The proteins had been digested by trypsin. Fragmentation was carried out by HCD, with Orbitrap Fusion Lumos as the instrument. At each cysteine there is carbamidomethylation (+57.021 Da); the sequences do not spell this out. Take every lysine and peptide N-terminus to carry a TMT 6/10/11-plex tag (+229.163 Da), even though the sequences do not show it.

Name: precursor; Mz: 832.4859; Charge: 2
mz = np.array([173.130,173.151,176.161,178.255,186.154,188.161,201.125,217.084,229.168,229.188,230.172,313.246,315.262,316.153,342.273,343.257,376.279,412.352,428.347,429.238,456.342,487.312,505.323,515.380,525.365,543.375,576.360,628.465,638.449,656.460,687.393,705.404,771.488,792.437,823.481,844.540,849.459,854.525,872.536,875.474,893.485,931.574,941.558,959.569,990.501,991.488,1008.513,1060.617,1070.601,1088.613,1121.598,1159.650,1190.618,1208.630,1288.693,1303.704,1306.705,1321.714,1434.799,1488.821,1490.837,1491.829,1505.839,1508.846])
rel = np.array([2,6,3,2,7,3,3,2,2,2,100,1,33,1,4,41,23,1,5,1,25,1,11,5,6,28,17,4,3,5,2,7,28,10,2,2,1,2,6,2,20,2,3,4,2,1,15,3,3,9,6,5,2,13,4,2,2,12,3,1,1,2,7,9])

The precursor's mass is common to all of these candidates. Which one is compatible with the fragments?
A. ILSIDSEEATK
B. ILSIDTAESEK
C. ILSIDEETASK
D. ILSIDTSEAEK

D (ILSIDTSEAEK). The b and y ions that match come to 12 for A, 16 for B, 12 for C and 20 for D.

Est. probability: 99%
Fragment matches: 230.172 (tag ion) | 343.257 (b1) | 315.262 (a1) | 543.375 (b3) | 771.488 (b5) | 456.342 (b2) | 376.279 (y1) | 893.485 (y6) | 576.360 (y3) | 1008.513 (y7) | 1208.630 (y9) | 1321.714 (y10) | 505.323 (y2) | 792.437 (y5) | 1088.613 (b8) | 705.404 (y4) | 525.365 (b3-H2O) | 1121.598 (y8) | 872.536 (b6) | 656.460 (b4) | 1159.650 (b9) | 428.347 (a2) | 515.380 (a3) | 959.569 (b7) | 628.465 (a4) | 1288.693 (b10) | 1060.617 (a8) | 638.449 (b4-H2O) | 1070.601 (b8-H2O) | 941.558 (b7-H2O) | 201.125 (internal-LS) | 823.481 (p-H2O^2+) | 931.574 (a7) | 173.130 (internal-LS-CO) | 875.474 (y6-H2O) | 1303.704 (y10-H2O) | 687.393 (y4-H2O) | 217.084 (internal-DT) | 844.540 (a6) | 990.501 (y7-H2O) | 1190.618 (y9-H2O) | 854.525 (b6-H2O) | 487.312 (y2-H2O) | 316.153 (internal-SID) | 429.238 (internal-LSID) | 991.488 (y7-NH3)